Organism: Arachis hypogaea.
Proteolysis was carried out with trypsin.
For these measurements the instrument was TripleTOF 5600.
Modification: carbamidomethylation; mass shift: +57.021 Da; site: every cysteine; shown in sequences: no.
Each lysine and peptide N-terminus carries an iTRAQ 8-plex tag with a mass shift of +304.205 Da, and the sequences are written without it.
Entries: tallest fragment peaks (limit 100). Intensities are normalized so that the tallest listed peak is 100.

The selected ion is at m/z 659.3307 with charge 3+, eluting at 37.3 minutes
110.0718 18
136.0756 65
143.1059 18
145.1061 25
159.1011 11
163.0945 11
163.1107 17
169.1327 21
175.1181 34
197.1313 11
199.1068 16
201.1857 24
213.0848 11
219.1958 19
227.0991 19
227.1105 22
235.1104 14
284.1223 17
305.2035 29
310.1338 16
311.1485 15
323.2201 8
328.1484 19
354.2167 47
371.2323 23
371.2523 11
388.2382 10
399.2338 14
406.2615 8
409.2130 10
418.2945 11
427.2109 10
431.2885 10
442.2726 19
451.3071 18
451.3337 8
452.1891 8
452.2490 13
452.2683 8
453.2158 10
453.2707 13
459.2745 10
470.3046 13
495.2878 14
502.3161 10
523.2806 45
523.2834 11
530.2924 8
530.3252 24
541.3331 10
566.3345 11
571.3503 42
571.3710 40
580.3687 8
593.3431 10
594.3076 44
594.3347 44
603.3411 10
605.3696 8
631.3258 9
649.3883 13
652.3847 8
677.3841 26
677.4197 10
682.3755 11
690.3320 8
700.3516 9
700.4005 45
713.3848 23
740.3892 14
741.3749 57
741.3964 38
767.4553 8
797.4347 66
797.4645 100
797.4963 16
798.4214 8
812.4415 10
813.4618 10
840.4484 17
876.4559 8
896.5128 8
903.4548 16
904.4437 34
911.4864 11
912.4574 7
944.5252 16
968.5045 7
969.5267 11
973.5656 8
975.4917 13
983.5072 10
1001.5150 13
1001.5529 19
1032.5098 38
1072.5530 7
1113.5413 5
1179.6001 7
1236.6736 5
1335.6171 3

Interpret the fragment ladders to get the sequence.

Neutral mass 1974.970 Da (precursor m/z 659.3307, 3+).

From a start of water plus a proton (19.018), the y ions read from the C-terminal end:
y1 175.1181: +156.1003 = R
y 470.3046: +295.1865 = residues not identified by this step
y 571.3503: +101.0457 = T
y 700.4005: +129.0502 = E
y 797.4645: +97.0640 = P
y 944.5252: +147.0607 = F
y 1001.5529: +57.0277 = G
Whole peptide (MH+) minus the last y ion: 974.42 = residues not identified by this step

Start at 1.007 (a proton) and follow the b series from the N-terminus:
b1 452.2490: +451.2417 = M(+15.99) with the terminal +304.21
b2 523.2834: +71.0344 = A
b4 741.3964: +218.1130 = a gap, perhaps A + F
b5 904.4437: +163.0473 = Y
b6 975.4917: +71.0480 = A
b7 1032.5098: +57.0181 = G

The steps fix M(ox)A(218.1130 Da)YAGFPET(295.1865 Da)R, where a mass stands for residues that they leave open.

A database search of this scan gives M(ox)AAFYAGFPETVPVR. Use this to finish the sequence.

AF weighs 218.106, for the gap of 218.1130.
VPV weighs 295.190, for the gap of 295.1865.
Calculated mass 1975.018 Da; observed 1974.970 Da.

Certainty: 99%
Matched peaks: immonium Y = 136.0756 | y1 = 175.1181 | internal PET = 328.1484 | y3-NH3 = 354.2167 | y7²⁺ = 399.2338 | b1 = 452.2490 | internal AAFY = 453.2158 | y4 = 470.3046 | a2 = 495.2878 | b2 = 523.2834 | b3-CH4SO = 530.3252 | a3 = 566.3345 | y5 = 571.3503 | y6-H2O = 682.3755 | y6 = 700.4005 | b4 = 741.3964 | y7 = 797.4645 | a5 = 876.4559 | b5 = 904.4437 | y8 = 944.5252 | b6 = 975.4917 | y9 = 1001.5529 | b7 = 1032.5098 | b8 = 1179.6001